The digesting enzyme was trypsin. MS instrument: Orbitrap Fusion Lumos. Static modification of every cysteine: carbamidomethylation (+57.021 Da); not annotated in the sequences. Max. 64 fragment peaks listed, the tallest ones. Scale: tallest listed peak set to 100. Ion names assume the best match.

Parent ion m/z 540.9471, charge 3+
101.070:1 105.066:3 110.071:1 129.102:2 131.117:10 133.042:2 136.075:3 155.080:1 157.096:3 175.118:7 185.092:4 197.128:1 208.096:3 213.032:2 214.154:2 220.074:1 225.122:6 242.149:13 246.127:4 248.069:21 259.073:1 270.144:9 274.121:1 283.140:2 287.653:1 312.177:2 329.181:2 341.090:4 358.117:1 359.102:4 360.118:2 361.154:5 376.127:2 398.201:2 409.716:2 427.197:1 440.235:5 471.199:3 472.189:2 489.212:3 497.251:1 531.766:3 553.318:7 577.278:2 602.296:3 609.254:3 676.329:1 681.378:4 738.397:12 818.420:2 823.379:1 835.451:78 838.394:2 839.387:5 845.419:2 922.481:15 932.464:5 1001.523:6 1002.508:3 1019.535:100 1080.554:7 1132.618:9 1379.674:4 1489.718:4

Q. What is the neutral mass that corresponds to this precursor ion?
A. With 1.00728 as the proton mass, (m/z − 1.00728) × 3 = 1619.819 Da.

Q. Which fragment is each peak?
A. y1 +R 175.118, y2 +H 312.177, y3 +Q 440.235, y4 +L 553.318, y5 +Q 681.378, y6 +G 738.397, y7 +P 835.451, y8 +S 922.481, y9 +P 1019.535, y10 +I 1132.618, y12 +SC 1379.674, b2 +IQ 242.149, b3 +S 329.181, b4 +C 489.212, b5 +I 602.296, y7-NH3 818.420, y7-NH3²⁺ 409.716, y9-H2O 1001.523, y9-NH3 1002.508, y13-H2O 1489.718, b2-NH3 225.122, b4-H2O 471.199, b4-NH3 472.189, a2 214.154, int. PG 155.080, int. PS-CO 157.096, int. PS 185.092, int. SC-CO 220.074, int. CI-CO 246.127, int. SC 248.069, int. CI 274.121, int. PGQ 283.140, int. QSC-H2O 358.117, int. SCI 361.154, int. QSC 376.127, immonium Q 101.070, immonium H 110.071, immonium C(cam) 133.042

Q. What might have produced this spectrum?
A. IQSCIPSPGQLQHR
Probability: 0.99
Not ruled out: none

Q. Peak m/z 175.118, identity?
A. That's y1 at m/z 175.118, in other words the last residue (R), charge 1+.

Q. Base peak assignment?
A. m/z 1019.535 is y9: the last 9 residues (PSPGQLQHR), charge 1+.